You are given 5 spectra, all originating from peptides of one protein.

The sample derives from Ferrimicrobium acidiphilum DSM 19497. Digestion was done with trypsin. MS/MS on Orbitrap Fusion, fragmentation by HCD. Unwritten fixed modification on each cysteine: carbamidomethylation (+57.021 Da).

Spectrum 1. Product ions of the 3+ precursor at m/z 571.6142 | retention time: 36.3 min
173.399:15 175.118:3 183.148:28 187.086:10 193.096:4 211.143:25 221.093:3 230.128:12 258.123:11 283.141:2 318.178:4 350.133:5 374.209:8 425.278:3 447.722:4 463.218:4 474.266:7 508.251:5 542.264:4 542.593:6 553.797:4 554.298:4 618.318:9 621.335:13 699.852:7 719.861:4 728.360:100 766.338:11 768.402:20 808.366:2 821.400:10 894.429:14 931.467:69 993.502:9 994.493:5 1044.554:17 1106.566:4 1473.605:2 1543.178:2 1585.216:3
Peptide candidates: {"AWGYELVKEEFADR": "very high"}
Fragment assignments:
mz,ion
728.360,y12++
894.429,y7+
230.128,a2+
258.123,b2+
766.338,y6+
821.400,y13++
618.318,y10++
993.502,y8+
699.852,y11++
350.133,int GYE
508.251,y4+
447.722,y7++
193.096,int GY-CO
554.298,y9++ 13C
463.218,int GYEL
553.797,y9++
175.118,y1+
221.093,int GY

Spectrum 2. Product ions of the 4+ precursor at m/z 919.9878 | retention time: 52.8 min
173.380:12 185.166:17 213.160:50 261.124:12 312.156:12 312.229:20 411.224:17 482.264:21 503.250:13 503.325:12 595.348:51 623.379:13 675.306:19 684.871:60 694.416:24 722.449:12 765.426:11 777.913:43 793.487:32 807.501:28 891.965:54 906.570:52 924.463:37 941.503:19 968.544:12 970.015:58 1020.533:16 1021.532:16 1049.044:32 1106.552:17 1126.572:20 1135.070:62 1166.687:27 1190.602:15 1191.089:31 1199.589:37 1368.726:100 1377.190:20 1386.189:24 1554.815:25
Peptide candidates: {"LVVPVDVALPYIEGDGTGVDIWPAAQHVFDTALAK": "very high"}
Fragment assignments:
mz,ion
1368.726,y13+
1135.070,y22++
684.871,y13++
970.015,y18++
891.965,y16++
906.570,b9+
595.348,int PVDVAL
213.160,b2+
777.913,y14++
924.463,y26+++
1199.589,y23++
1049.044,y20++
793.487,b8+
1191.089,y23-NH3++
1166.687,b11+
1554.815,y14+
1386.189,y26++
482.264,int PVDVA
1377.190,y26-H2O++
312.229,b3+
675.306,int PYIEGD
941.503,y17++
1106.552,y21++
185.166,a2+
411.224,int VPVD
1020.533,y19++
503.250,int PYIE
623.379,b6+
312.156,int PVD
261.124,int PY
722.449,b7+
503.325,y5+
765.426,y7+

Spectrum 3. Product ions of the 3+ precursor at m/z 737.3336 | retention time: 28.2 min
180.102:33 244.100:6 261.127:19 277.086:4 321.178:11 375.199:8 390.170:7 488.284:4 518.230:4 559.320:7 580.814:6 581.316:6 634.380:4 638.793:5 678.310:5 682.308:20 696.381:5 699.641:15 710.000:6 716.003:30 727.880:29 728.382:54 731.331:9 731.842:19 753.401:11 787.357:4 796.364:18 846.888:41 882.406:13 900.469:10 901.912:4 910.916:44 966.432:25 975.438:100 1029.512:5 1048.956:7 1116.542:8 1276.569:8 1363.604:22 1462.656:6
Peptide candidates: {"LM[Oxidation]EGATEVSCSEFGHAIAER": "very high"}
Fragment assignments:
mz,ion
975.438,y18++
910.916,y17++
846.888,y15++
716.003,precursor-CH4SO+++
966.432,y18-H2O++
1363.604,y12+
682.308,y12++
261.127,b2+
731.842,y13++
796.364,y14++
699.641,y19+++
882.406,y16++
753.401,y7+
900.469,y8+
731.331,precursor-H2O+++
375.199,y3+
1116.542,y10+
1276.569,y11+
1048.956,y19++
390.170,b3+
559.320,y5+
1029.512,y9+
696.381,y6+
638.793,y11++
787.357,y14-H2O++
488.284,y4+
901.912,y17-H2O++
277.086,int M[Oxidation]E
518.230,b5+

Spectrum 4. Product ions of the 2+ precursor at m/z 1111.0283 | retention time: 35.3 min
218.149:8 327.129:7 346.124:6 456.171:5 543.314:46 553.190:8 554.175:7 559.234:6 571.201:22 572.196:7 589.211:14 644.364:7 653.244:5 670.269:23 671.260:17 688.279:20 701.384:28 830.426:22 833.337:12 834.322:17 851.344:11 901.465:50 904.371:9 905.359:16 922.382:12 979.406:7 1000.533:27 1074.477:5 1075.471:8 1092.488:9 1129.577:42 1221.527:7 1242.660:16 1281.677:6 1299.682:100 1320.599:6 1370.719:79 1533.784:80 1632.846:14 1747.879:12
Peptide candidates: {"ENTEDVYAGLEVAEGTPEVAK": "very high"}
Fragment assignments:
mz,ion
1299.682,y13+
1533.784,y15+
1370.719,y14+
901.465,y9+
543.314,y5+
1129.577,y11+
701.384,y7+
1000.533,y10+
670.269,b6-H2O+
830.426,y8+
571.201,b5-H2O+
688.279,b6+
834.322,b7-NH3+
671.260,b6-NH3+
905.359,b8-NH3+
1242.660,y12+
589.211,b5+
1632.846,y16+
833.337,b7-H2O+
1747.879,y17+
922.382,b8+
851.344,b7+
904.371,b8-H2O+
1092.488,b10+
218.149,y2+
327.129,b3-H2O+
644.364,y6+
979.406,b9+
1221.527,b11+
1281.677,y13-H2O+
1320.599,b12+
346.124,int TED
1074.477,b10-H2O+
456.171,b4-H2O+

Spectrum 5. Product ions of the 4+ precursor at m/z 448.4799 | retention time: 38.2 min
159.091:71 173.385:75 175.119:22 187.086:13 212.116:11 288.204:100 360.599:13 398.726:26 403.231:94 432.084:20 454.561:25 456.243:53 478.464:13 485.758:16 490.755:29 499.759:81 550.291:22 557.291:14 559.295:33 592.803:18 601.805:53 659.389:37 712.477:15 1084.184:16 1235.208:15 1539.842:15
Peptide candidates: {"LREFLHDSFGWDIR": "very high"}
Fragment assignments:
mz,ion
288.204,y2+
403.231,y3+
499.759,b8++
159.091,W immonium
601.805,b10++
456.243,b7++
659.389,b5+
490.755,b8-H2O++
398.726,b6++
175.119,y1+
592.803,b10-H2O++

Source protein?
Isocitrate dehydrogenase [NADP] (icd2, A0A0D8FUQ2).

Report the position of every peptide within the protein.
LVVPVDVALPYIEGDGTGVDIWPAAQHVFDTALAK (13-47), ENTEDVYAGLEVAEGTPEVAK (141-161), LREFLHDSFGWDIR (162-175), AWGYELVKEEFADR (227-240), LMEGATEVSCSEFGHAIAER (378-397).

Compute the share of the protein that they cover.
Coverage 26% (104/398 residues).